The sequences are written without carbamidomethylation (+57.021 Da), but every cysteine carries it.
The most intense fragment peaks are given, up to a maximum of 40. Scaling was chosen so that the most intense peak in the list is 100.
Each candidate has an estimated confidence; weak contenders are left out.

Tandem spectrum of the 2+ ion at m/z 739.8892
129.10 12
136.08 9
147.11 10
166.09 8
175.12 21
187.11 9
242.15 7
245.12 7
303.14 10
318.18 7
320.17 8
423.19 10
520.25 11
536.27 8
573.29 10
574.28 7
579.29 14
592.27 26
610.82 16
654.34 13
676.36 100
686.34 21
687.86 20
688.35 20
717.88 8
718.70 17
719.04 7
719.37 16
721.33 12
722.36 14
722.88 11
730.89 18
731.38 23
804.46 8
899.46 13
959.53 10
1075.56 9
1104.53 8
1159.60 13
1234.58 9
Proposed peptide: YRAEQTQGGLISR
Estimated probability: 90%
Lower-ranked matches: none
Modified residues: none; Elemental formula: C62H103N21O21; Calculated mass: 1477.7637 Da; Intensity explained: 25%; Backbone bonds with an ion: 4 of 12; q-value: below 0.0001; Measured neutral mass: 1477.764 Da
Interpreted peaks: p-H2O++ iso1 at 731.38, y1 at 175.12, p-H2O++ at 730.89, y11 at 1159.60, b4 at 520.25, y9 at 959.53, b2-NH3 at 303.14, immonium Y at 136.08, y10-NH3++ at 536.27, b2 at 320.17, b10 at 1104.53, y2-NH3 at 245.12

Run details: Peptides were generated by digestion with trypsin. Recorded with HCD fragmentation (instrument: Q Exactive).